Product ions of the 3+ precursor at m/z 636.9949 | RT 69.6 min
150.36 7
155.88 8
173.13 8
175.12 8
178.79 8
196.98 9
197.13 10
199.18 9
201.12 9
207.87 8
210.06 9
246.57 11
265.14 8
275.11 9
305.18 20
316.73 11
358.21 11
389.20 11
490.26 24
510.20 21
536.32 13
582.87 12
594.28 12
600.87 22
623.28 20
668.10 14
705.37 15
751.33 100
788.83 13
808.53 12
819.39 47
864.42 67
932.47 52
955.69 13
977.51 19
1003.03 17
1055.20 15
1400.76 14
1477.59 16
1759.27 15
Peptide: AHADDIQLLLDVDGQTGK, probable
Formula: C81H133N23O30
Calculated mass: 1907.9589 Da
Explained intensity: 51%
Backbone bonds with an ion: 8 of 17
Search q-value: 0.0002
Taxon: Candidatus Thiodictyon
Order not shown by the fragments: A1-D5, D11-D13, G14-Q15, T16-K18
Fragment annotation:
150.36 7 ?
155.88 8 ?
173.13 8 ?
175.12 8 ?
178.79 8 ?
196.98 9 ?
197.13 10 ?
199.18 9 ?
201.12 9 ?
207.87 8 ?
210.06 9 ?
246.57 11 ?
265.14 8 ?
275.11 9 ?
305.18 20 y(3)
316.73 11 ?
358.21 11 ?
389.20 11 ?
490.26 24 y(5)
510.20 21 b(5)
536.32 13 ?
582.87 12 ?
594.28 12 ?
600.87 22 ?
623.28 20 b(6)
668.10 14 ?
705.37 15 ?
751.33 100 b(7)
788.83 13 ?
808.53 12 ?
819.39 47 y(8)
864.42 67 b(8)
932.47 52 y(9)
955.69 13 ?
977.51 19 b(9)
1003.03 17 ?
1055.20 15 ?
1400.76 14 ?
1477.59 16 ?
1759.27 15 ?

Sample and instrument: Sample source (organism): Candidatus Thiodictyon syntrophicum str. Cad16. Experimental condition: strain: Cad16T; genome: GCA_002813775.1; material: cells from in situ dialysis bag culture; medium: autotrophic Pfennig's medium II; setting: Lake Cadagno chemocline, in situ. Digestion protease: trypsin. Spectra were acquired by HCD fragmentation; the instrument was Q Exactive.